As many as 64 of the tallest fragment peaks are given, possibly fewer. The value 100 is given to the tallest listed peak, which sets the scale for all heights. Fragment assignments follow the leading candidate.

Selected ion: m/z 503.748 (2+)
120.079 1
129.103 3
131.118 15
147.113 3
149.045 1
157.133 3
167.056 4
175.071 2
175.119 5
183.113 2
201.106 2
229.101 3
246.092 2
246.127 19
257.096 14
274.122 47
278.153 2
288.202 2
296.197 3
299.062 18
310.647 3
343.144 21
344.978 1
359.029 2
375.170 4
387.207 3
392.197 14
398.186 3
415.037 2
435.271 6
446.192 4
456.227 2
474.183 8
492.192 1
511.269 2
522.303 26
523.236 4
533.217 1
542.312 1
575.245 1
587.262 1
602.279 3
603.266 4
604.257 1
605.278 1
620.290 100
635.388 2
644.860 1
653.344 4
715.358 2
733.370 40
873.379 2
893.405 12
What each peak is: y_1 = 147.113, y_2 = 278.153, y_3 = 392.197, y_4 = 523.236, y_5 = 620.290, y_5++ = 310.647, y_6 = 733.370, y_7 = 893.405, b_2 = 274.122, b_3 = 387.207, y_1-H2O = 129.103, y_3-NH3 = 375.170, y_5-NH3 = 603.266, a_2 = 246.127, int. PM-CO = 201.106, int. PM = 229.101, int. MN = 246.092, int. PMN = 343.144, int. IPMN = 456.227, int. PMNM = 474.183
Best match: IC[Carbamidomethyl]IPMNMK, probability 99%
Chemical formula: C42H75N11O11S3
Explained intensity: 68%
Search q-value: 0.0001
Protein: Phospholipid scramblase (PLSCR, Q8IJH8)
Residues: 111-118
Measured neutral mass: 1005.481 Da
Residues whose order the peaks leave open: none

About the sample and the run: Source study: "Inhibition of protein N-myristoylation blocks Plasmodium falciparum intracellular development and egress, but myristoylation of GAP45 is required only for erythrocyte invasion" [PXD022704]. The sample under study is from Plasmodium falciparum 3D7. The sample: strain: 3D7; material: schizont-stage parasites (saponin-lysed infected erythrocytes); treatment: vehicle (DMSO); time: 11 hours labelling, 34 to 45 hours post-invasion; medium: RPMI 1640 with Albumax II; extract: YnMyr-labelled proteins, neutravidin enriched. The digest was prepared with trypsin. Measurements were performed with Q Exactive as the instrument.